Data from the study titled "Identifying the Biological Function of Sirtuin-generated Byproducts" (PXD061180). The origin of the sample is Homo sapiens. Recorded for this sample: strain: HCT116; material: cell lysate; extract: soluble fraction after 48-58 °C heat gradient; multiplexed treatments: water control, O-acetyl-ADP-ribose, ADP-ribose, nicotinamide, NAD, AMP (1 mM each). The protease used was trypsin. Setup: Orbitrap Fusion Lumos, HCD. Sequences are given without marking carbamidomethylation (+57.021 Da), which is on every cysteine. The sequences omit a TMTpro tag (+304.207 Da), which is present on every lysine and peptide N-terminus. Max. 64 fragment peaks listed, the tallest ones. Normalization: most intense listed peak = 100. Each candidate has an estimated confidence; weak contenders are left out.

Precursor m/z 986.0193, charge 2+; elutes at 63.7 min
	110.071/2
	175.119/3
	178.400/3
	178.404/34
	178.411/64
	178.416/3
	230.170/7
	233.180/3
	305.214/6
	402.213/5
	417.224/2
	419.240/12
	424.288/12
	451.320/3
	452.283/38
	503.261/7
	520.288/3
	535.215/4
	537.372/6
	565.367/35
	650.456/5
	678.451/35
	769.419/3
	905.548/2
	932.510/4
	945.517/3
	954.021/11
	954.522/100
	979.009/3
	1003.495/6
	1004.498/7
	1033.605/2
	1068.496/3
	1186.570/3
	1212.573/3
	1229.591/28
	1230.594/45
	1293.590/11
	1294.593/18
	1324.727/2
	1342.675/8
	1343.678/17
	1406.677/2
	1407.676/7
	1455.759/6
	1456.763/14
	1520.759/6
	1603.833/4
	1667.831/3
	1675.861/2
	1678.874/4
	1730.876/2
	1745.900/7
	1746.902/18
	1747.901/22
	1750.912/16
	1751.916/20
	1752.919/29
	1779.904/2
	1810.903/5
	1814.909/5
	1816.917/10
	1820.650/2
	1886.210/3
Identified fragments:
y1 +R 175.119
y3 +PF 419.240
y4 +T 520.288
y12 1293.590
y13 +L 1406.677
b1 +F 452.283
b2 +I 565.367
b3 +L 678.451
y3-NH3 402.213
y4-NH3 503.261
y10-CH4SO 1003.495
y12-CH4SO 1229.591
y13-CH4SO 1342.675
y14-CH4SO 1455.759
b14-NH3 1779.904
a1 424.288
a2 537.372
a3 650.456
precursor-CH4SO++ 954.021
tag ion 305.214
y10-CH4SO iso1 1004.498
Leading candidate: FILPEGASQGM[+15.9949]TPFR - highly likely
Elemental formula: C83[13C]7H140N20[15N]2O25S | Monoisotopic mass: 1970.0256 Da | Bond coverage: 6 of 14 | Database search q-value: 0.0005 | Protein's organism: Homo sapiens | Neutral mass: 1970.024 Da | Order not fixed by the main ion series: P4-M11, P13-F14